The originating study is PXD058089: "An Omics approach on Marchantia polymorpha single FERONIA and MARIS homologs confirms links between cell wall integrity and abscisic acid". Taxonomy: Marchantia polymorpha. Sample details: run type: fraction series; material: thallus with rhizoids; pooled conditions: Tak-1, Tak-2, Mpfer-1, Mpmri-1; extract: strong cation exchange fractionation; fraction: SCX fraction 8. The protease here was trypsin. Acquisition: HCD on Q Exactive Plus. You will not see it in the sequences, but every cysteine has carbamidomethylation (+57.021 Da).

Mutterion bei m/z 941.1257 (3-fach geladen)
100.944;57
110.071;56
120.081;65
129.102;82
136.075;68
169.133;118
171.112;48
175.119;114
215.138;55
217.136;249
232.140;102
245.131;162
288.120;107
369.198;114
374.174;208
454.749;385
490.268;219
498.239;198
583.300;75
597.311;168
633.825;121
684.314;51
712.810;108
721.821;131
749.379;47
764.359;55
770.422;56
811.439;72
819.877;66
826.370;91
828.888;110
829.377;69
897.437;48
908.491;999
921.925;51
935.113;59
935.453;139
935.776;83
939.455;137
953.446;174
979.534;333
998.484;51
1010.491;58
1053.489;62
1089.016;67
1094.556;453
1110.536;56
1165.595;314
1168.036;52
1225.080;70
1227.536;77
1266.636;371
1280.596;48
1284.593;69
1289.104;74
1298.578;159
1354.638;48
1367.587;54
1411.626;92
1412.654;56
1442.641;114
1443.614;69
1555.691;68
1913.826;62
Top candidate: IMEIDSHIGCAASGLTADAPTLVEHGR, 0.99
Modified residues: only the fixed ones
Molecular formula: C118H193N35O41S2
Error: +0.6 ppm
Backbone bonds with an ion: 20 of 26
Measured neutral mass: 2820.355 Da
Peak labels: 110.07 = immonium H, 171.11 = IG internal, 175.12 = y1, 215.14 = LT internal, 217.14 = a2, 232.14 = y2, 245.13 = b2, 288.12 = TAD internal, 369.20 = y3, 374.17 = b3, 454.75 = y8^2, 490.27 = y9^2, 498.24 = y4, 583.30 = y11^2, 597.31 = y5, 633.83 = y12^2, 684.31 = b13-18^2, 712.81 = b14-18^2, 721.82 = b14^2, 811.44 = y7, 819.88 = b16-18^2, 826.37 = b7, 828.89 = b16^2, 908.49 = y8, 921.93 = b18^2, 935.11 = p-18^3, 935.45 = p-17^3, 939.46 = b8, 979.53 = y9, 998.48 = y20^2, 1094.56 = y10, 1110.54 = y22^2, 1165.60 = y11, 1227.54 = b11, 1266.64 = y12, 1289.10 = y25^2, 1298.58 = b12, 1354.64 = y26^2, 1367.59 = b13-18, 1442.64 = b14